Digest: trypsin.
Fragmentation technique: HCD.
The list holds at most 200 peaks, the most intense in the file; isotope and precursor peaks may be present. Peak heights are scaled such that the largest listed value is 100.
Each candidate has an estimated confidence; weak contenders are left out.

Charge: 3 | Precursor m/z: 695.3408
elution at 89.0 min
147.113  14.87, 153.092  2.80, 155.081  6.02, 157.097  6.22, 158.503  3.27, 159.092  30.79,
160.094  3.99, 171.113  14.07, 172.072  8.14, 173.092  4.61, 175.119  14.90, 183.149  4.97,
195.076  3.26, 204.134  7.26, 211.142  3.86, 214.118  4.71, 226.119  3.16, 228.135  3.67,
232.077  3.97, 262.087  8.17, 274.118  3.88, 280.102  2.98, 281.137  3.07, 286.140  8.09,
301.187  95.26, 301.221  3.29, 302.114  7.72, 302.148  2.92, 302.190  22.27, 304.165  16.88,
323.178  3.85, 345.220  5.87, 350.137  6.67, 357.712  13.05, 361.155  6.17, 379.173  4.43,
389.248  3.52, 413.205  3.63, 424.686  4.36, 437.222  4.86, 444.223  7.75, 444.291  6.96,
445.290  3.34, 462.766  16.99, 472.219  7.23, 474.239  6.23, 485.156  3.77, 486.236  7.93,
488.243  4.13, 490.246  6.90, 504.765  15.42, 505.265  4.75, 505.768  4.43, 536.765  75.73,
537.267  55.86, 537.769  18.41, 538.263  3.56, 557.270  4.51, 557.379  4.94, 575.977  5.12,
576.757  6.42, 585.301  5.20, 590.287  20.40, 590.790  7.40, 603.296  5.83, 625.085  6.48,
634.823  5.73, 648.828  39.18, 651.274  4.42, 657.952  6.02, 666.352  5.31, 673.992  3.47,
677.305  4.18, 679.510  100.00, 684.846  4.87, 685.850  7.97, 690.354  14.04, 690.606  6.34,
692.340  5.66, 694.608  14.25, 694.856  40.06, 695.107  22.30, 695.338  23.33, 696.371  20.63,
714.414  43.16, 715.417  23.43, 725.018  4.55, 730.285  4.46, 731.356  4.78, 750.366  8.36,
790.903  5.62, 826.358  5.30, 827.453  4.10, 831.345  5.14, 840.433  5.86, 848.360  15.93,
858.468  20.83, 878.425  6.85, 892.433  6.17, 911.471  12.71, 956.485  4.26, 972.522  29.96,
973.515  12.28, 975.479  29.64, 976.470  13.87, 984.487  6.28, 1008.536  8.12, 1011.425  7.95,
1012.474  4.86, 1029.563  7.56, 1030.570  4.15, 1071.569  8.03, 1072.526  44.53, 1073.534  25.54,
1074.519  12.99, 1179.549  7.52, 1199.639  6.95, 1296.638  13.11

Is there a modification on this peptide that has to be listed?
Yes, namely oxidation on M13.

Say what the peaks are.
y(1) +R (175.119), y(2) +E (304.165), y(3) +W (490.246), y(5) +M(+15.99)L (750.366), y(6) +Q (878.425), y(7) +P (975.479), y(7)^2 (488.243), y(8) +P (1072.526), y(8)^2 (536.765), b(2) +VA (171.113), b(3) +D (286.140), b(4) +W (472.219), b(5) +L (585.301), b(9) (1012.474), y(7)-CH4SO (911.471), y(8)-CH4SO^2 (504.765), a(4) (444.223), a(9) (984.487), precursor^3 (695.338), int(ADWL) (486.236), Imm-W (159.092), Imm-W+i (160.094), y(8)-CH4SO^2+i (505.265), y(8)-CH4SO^2+2i (505.768), y(8)^2+i (537.267), y(8)^2+2i (537.769), y(8)+i (1073.534)

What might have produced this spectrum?
VADWLAQNNPPQM(+15.99)LWER - 0.99

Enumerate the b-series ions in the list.
b2, b3, b4, b5 and b9.

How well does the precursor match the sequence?
By calculation the m/z is 695.3388, which means an error of +2.9 ppm.

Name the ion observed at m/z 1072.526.
The ion at m/z 1072.526 is y(8), corresponding to the last 8 residues (PPQMLWER), charge 1+.